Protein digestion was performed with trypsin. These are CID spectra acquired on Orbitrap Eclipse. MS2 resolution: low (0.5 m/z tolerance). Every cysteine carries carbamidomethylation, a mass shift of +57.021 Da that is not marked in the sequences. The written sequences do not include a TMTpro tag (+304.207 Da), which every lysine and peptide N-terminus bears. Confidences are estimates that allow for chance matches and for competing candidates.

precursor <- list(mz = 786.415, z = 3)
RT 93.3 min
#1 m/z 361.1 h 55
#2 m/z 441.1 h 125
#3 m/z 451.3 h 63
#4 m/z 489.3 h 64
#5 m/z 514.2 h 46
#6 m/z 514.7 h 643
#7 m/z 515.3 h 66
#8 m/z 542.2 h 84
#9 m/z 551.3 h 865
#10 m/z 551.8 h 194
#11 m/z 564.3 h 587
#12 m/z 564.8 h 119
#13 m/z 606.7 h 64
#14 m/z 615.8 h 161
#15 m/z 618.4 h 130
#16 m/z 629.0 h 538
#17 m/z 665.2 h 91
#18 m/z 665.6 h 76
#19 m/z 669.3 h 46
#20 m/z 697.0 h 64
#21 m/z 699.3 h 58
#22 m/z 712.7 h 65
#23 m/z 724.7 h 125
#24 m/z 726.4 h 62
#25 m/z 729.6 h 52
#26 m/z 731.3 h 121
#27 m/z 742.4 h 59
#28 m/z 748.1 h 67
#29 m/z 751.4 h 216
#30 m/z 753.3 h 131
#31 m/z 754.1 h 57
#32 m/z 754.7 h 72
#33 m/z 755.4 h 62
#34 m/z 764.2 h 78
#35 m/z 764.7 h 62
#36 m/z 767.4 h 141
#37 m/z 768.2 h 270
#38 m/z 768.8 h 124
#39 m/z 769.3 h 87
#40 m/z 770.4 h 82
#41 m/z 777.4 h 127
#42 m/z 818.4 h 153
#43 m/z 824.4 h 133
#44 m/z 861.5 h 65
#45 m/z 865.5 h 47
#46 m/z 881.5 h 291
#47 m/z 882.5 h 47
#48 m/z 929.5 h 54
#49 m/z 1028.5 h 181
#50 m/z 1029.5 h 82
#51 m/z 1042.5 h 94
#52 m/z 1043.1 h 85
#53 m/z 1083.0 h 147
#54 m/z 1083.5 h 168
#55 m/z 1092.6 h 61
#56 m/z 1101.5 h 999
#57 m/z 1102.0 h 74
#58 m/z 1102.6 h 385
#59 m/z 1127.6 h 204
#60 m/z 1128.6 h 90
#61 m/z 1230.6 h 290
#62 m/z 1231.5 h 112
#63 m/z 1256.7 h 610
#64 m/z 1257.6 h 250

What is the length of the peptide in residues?
Residue count: 19.

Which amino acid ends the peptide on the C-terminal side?
That is arginine (R).

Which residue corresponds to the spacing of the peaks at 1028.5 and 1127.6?
Peak-to-peak difference 99.1; matches valine (V), residue mass 99.1.

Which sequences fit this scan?
* FSTLAGFVEPGESIEQSVR - 99%

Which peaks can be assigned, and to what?
y10 = 1101.5 | y10²⁺ = 551.3 | b7²⁺ = 514.7 | b9 = 1256.7 | b8²⁺ = 564.3 | b9²⁺ = 629.0 | b6 = 881.5 | y11 = 1230.6 | b9+i = 1257.6 | b8 = 1127.6 | b7 = 1028.5 | y11²⁺ = 615.8 | y7 = 818.4 | y14²⁺ = 767.4 | b5 = 824.4 | b4 = 753.3 | y5 = 618.4 | y6 = 731.3 | y11+i = 1231.5 | b17²⁺ = 1042.5 | y12²⁺ = 665.2 | b8+i = 1128.6 | y10-H2O²⁺ = 542.2 | b7+i = 1029.5 | b14-H2O²⁺ = 861.5 | y4 = 489.3 | b11-H2O²⁺ = 697.0 | b4+i = 754.1 | y3 = 361.1 | y8-H2O = 929.5 | b6+i = 882.5

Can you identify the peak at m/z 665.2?
The signal at m/z 665.2 is annotated y12²⁺: the last 12 residues (VEPGESIEQSVR), charge 2+.